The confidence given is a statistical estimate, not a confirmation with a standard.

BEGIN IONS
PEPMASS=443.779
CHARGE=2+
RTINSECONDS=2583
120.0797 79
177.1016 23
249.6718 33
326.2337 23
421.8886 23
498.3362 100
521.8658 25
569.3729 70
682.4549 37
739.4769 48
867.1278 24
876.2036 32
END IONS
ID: FGLAPLIR (high, 99%)
Matched intensity: 75%; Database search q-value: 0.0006; Residues the ladder does not order: P5-R8
Fragment ions: 120.0797: immonium F, 177.1016: a2, 249.6718: y4++, 498.3362: y4, 569.3729: y5, 682.4549: y6, 739.4769: y7

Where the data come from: Peptides were produced with trypsin as the protease. Peptides were fragmented with HCD and the spectra were recorded on Orbitrap Exploris 480.